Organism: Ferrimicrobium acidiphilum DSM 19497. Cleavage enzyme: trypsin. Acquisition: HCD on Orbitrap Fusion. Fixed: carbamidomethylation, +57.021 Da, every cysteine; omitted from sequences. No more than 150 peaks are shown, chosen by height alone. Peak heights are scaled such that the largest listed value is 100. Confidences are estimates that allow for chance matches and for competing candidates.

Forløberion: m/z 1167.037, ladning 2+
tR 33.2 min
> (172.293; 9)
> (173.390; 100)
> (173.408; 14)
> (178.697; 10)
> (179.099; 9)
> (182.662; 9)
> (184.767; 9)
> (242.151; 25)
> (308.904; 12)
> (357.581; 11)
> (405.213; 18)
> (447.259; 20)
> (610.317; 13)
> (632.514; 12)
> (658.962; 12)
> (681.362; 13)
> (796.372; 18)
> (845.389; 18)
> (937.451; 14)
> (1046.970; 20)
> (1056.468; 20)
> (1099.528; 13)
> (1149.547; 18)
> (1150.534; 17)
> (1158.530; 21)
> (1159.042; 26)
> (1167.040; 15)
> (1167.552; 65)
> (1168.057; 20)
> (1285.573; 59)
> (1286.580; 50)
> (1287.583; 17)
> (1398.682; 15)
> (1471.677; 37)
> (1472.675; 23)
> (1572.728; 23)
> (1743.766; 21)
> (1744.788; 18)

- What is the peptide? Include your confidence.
  LQYANGNTSVTQEMDAYASAAK
Match probability: 0.99

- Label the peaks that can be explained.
    1285.573 y12
  1286.580 y12 isotope
  1471.677 y14
  242.151 b2
  1572.728 y15
  1472.675 y14 isotope
  1743.766 y17
  1158.530 precursor-NH3 2+
  1056.468 y10
  447.259 y5
  1149.547 b11
  405.213 b3
  845.389 b8-NH3
  796.372 y8
  1287.583 y12 2nd isotope
  1167.040 precursor 2+
  681.362 y7
  610.317 y6

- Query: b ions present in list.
  b2, b3 and b11.

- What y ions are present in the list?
  y5, y6, y7, y8, y10, y12, y14, y15 and y17.

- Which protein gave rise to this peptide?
  Periplasmic oligopeptide-binding protein (oppA, A0A0D8FXN5), residues 467 to 488.

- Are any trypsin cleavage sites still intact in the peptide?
  Zero.